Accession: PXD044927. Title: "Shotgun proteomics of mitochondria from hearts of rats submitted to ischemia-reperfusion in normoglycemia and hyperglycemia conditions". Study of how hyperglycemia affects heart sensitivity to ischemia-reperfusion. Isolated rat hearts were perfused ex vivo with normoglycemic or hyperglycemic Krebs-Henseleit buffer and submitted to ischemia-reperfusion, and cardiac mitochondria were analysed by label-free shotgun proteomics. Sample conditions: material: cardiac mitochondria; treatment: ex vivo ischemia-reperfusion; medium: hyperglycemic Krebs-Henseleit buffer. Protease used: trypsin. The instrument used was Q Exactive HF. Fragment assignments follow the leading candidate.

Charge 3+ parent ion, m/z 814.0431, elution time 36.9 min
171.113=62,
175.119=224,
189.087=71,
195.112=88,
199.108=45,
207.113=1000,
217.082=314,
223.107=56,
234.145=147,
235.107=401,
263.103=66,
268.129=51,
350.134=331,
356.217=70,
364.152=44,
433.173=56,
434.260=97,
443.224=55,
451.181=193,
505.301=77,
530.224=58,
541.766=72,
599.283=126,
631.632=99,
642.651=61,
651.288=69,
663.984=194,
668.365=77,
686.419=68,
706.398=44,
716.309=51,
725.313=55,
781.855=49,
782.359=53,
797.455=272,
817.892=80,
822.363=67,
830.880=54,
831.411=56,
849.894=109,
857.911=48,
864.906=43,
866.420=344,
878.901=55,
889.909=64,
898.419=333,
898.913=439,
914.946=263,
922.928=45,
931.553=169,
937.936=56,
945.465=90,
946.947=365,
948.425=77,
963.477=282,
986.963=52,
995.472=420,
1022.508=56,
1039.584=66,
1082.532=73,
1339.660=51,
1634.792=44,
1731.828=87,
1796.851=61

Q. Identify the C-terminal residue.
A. Lysine, written K.

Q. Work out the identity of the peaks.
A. 234.145 y_2, 434.260 y_4, 505.301 y_5, 668.365 y_6, 945.465 y_8, 1082.532 y_9, 541.766 y_9(2+), 1339.660 y_11, 849.894 y_14(2+), 898.419 y_15(2+), 946.947 y_16(2+), 995.472 y_17(2+), 235.107 b_2, 350.134 b_3, 451.181 b_4, 817.892 y_14-CH4SO(2+), 1731.828 y_15-CH4SO, 866.420 y_15-CH4SO(2+), 889.909 y_15-NH3(2+), 914.946 y_16-CH4SO(2+), 937.936 y_16-H2O(2+), 963.477 y_17-CH4SO(2+), 986.963 y_17-NH3(2+), 433.173 b_4-H2O, 530.224 b_5-H2O, 207.113 a_2, 171.113 int TP-CO, 189.087 int DT-CO, 195.112 int PP, 199.108 int TP, 217.082 int DT, 263.103 int FD, 364.152 int FDT, 898.913 y_15(2+)+i

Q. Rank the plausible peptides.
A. SFDTPPPPM[Oxidation]DEKHNYYASISK (0.99)

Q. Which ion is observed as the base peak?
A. The peak at m/z 207.113 is a_2: the first 2 residues (SF), charge 1+, minus CO.

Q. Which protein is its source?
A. Phosphoglycerate mutase 2 (Pgam2, P16290), residues 118 to 138.